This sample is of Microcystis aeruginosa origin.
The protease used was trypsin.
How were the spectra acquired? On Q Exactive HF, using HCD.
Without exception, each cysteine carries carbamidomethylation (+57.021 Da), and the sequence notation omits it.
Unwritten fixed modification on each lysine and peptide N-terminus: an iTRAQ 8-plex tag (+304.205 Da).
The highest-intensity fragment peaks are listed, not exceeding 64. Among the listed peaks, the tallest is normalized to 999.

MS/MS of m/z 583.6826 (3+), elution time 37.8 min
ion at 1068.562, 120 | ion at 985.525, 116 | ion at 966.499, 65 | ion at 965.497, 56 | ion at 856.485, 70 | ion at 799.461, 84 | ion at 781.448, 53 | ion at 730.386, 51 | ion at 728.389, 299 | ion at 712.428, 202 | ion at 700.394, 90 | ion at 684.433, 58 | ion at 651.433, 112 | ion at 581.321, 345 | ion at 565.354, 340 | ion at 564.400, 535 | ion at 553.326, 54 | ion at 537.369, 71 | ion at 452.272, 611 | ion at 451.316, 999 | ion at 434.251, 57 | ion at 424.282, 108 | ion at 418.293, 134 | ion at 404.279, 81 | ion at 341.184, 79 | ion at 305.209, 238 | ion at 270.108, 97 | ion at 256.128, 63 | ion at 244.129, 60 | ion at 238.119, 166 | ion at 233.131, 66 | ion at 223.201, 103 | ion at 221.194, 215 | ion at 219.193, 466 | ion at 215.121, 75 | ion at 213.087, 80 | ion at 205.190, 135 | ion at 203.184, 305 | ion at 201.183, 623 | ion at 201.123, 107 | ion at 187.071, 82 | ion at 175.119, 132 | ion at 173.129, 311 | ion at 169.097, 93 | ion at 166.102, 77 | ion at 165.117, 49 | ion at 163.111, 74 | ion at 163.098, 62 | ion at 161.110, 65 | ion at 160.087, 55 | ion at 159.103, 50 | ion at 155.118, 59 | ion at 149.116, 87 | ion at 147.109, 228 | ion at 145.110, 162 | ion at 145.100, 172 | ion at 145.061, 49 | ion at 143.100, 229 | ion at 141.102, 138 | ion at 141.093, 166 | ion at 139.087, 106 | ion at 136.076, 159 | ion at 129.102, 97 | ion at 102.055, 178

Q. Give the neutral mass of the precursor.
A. Using (m/z − 1.00728) × 3, the mass is 1748.026 Da.

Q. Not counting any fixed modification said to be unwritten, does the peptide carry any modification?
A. No reportable modification.

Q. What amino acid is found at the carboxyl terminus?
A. K, that is, lysine.

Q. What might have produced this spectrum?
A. {"FLFSGETVLK": 0.99}

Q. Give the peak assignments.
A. 451.32 -> y1+; 564.40 -> y2+; 305.21 -> intact tag; 712.43 -> b3+; 102.06 -> imm. E; 1068.56 -> b7-H2O+; 985.53 -> b6+; 424.28 -> a1+; 799.46 -> b4+; 537.37 -> a2+; 856.49 -> b5+; 684.43 -> a3+; 781.45 -> b4-H2O+

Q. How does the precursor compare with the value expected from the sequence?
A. -4.2 ppm, based on a calculated m/z of 583.6851.

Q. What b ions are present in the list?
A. b3, b4, b5 and b6.

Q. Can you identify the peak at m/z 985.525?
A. Ion: b6+. m/z: 985.525. Corresponds to the first 6 residues (FLFSGE), charge 1+.

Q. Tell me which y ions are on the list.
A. y1 and y2.